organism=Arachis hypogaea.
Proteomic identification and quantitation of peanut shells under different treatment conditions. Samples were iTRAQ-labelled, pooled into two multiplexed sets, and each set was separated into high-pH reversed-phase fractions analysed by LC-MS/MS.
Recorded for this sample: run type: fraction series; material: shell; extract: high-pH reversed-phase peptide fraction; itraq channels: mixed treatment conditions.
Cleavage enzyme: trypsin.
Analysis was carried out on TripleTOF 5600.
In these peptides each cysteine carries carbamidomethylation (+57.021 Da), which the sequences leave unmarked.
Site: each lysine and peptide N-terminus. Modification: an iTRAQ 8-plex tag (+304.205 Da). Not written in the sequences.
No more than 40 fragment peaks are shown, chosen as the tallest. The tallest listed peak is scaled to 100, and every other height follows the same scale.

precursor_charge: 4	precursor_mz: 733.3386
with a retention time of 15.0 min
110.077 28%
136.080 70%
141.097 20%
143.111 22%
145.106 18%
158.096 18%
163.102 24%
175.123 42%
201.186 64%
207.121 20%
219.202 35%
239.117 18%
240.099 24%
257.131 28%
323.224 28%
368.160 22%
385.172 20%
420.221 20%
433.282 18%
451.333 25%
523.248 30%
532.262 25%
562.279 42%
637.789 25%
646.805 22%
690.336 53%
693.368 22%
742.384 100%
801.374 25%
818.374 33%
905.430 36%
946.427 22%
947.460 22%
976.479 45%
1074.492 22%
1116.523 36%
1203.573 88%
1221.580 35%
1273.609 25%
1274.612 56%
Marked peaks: {"y5": 562.279, "y6 +Q": 690.336, "y9 +QQQ": 1074.492, "y11 +AQ": 1273.609, "b4": 742.384, "b5 +Y": 905.430, "b6 +A": 976.479, "b7++ +S": 532.262, "b9 +AS": 1221.580, "b10++ +A": 646.805, "y7-NH3": 801.374, "b7-H2O++": 523.248, "b8-H2O": 1116.523, "b9-H2O": 1203.573, "b10-H2O": 1274.612}
Peptide candidates: {"QGHDYASASAMAYAQQQQQAANMR": "probable"}
PTMs: only the fixed ones
Elemental formula: C114[13C]7H188N39[15N]O41S2
Monoisotopic mass: 2929.3502 Da
Backbone bonds with an ion: 10 of 23
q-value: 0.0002
Measured neutral mass: 2929.325 Da
Stretches of unproven order: Q1-D4, A8-S9, M11-Y13, A14-Q15, A20-R24